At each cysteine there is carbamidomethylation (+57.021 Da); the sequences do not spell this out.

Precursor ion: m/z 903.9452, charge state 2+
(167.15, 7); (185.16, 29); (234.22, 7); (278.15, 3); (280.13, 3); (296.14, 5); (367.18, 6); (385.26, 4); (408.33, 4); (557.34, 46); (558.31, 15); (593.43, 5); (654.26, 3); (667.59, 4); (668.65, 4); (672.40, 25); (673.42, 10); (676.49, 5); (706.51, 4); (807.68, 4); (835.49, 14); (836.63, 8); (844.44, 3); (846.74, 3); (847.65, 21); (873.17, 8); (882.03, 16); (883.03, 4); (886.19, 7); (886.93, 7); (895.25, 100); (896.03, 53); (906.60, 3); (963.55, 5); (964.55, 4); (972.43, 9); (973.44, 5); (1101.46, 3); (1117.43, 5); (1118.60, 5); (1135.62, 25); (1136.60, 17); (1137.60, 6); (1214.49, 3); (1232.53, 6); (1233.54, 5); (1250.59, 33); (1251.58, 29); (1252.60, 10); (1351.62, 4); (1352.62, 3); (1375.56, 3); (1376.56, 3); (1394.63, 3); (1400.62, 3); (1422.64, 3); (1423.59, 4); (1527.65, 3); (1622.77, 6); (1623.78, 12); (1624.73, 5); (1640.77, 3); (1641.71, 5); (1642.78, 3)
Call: R(+10)LQGQLEQGDDTAAER(+10) (0.99)
Modified residues: a heavy SILAC label on R1 and a heavy SILAC label on R16; Molecular formula: C59[13C]12H119N17[15N]8O29; Calculated monoisotopic mass: 1805.8771 Da; Backbone bonds with an ion: 12 of 15; Source protein: ATP-binding cassette sub-family F member 1 (ABCF1, Q8NE71); Taxon: Homo sapiens; Residues whose order the peaks leave open: G4-Q5, G9-D10, A14-E15
Ion assignments: 895.25 = parent-H2O^2, 557.34 = y5, 1250.59 = b11, 1251.58 = b11 13C, 185.16 = y1, 672.40 = y6, 1135.62 = b10, 1136.60 = b10 13C, 558.31 = y5 13C, 835.49 = b7, 1623.78 = y15-NH3, 673.42 = y6 13C, 972.43 = y9, 836.63 = b7 13C, 167.15 = y1-H2O, 1232.53 = b11-H2O, 367.18 = y3-H2O, 1118.60 = b10-NH3, 593.43 = b5, 963.55 = b8, 296.14 = y2-H2O, 973.44 = y9 13C, 1624.73 = y15-NH3 13C, 1351.62 = b12, 408.33 = b3, 706.51 = b6, 385.26 = y3, 964.55 = b8 13C, 1423.59 = b13 13C, 1422.64 = b13, 844.44 = y8, 1101.46 = y10, 1527.65 = y14, 1352.62 = b12 13C, 654.26 = y6-H2O, 1640.77 = y15, 280.13 = b2, 1214.49 = y11, 1394.63 = a13

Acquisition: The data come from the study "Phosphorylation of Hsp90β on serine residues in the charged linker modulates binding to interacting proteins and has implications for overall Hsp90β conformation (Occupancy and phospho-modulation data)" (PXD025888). The sample analysed here came from Homo sapiens. Instrument for these spectra: Orbitrap Fusion. The fragment scans are low resolution (about ±0.5 m/z).